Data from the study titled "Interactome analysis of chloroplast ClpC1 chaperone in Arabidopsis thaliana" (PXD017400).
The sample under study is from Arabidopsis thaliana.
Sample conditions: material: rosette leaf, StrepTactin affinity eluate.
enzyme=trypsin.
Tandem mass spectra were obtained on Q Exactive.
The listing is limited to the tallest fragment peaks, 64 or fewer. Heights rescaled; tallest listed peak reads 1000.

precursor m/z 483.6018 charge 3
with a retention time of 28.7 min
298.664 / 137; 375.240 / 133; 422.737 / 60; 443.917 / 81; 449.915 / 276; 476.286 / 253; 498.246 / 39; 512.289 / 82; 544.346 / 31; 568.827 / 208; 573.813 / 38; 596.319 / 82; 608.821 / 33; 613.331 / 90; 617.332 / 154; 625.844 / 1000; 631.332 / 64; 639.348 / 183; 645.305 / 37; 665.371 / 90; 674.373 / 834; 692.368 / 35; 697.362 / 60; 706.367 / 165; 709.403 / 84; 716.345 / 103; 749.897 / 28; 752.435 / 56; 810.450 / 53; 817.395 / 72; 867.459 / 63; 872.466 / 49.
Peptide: TPNIRDIYTLSR
Confidence: more likely than not
Close rivals: TPNIRDLYTLSR [less likely]
These differ only by I and L, which have the same mass.
Neutral mass: 1447.784 Da
What each peak is (best match): y_10++ = 625.844 | y_11++ = 674.373 | y_4 = 476.286 | y_9++ = 568.827 | y_5 = 639.348 | y_10-NH3++ = 617.332 | y_3 = 375.240 | y_11-H2O++ = 665.371 | PNIRDI internal = 709.403 | y_8++ = 512.289 | PNIRD internal = 596.319 | y_7 = 867.459 | b_6 = 697.362 | y_6 = 752.435 | b_7 = 810.450